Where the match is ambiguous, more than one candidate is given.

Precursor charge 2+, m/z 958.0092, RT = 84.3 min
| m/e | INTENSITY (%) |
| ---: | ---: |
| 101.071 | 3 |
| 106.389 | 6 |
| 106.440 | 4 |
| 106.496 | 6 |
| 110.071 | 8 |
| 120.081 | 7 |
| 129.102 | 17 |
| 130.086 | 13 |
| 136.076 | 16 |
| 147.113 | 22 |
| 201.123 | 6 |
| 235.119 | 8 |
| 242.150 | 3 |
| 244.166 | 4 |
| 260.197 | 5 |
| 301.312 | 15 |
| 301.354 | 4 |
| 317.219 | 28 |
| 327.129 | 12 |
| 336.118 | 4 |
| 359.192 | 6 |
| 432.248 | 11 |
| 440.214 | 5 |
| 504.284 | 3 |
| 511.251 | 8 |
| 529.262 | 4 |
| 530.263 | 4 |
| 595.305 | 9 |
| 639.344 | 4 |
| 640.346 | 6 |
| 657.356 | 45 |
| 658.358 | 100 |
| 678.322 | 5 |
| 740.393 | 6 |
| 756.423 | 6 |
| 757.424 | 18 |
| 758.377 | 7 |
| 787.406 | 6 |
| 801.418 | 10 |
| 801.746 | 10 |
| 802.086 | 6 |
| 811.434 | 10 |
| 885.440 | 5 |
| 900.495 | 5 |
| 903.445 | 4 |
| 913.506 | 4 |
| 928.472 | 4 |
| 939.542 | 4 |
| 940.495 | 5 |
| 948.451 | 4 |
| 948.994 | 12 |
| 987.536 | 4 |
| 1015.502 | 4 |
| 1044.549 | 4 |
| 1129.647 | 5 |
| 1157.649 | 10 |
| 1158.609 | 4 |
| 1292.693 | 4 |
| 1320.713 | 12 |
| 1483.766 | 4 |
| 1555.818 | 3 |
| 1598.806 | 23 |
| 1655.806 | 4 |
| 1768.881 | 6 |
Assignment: GRLFQGQLSGLYYDGLK
Estimated probability: 99%
PTMs: none | Error: +2.0 ppm | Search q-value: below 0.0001 | Neutral mass: 1914.004 Da | Order not fixed by the main ion series: G1-Q7
Peaks accounted for: Q immonium at 101.07, F immonium at 120.08, y_1-H2O+ at 129.10, y_1-NH3+ at 130.09, Y immonium at 136.08, y_1+ at 147.11, y_2+ at 260.20, y_3+ at 317.22, YDG internal at 336.12, y_4+ at 432.25, LYY internal at 440.21, y_5+ at 595.31, y_6+ at 758.38, b_7+ at 787.41, b_8+ at 900.50, y_8+ at 928.47, prec-H2O++ at 948.99, b_9+ at 987.54, y_9+ at 1015.50, b_10+ at 1044.55, a_11+ at 1129.65, b_11+ at 1157.65, b_12+ at 1320.71, b_13+ at 1483.77, b_14+ at 1598.81, b_15+ at 1655.81, b_16+ at 1768.88

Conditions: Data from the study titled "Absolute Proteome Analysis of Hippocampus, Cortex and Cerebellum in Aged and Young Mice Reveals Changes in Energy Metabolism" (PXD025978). Species sampled: Mus musculus. Brain regions lysed in SDS; MED FASP digestion with LysC then trypsin without cysteine alkylation; LC-MS/MS on Q Exactive HF; MaxQuant analysis with total protein approach quantification. Experimental condition: strain: C57BL/10J; extract: SDS lysate, MED FASP LysC and trypsin digest. Protease used: trypsin. Data were collected with HCD fragmentation on Q Exactive HF.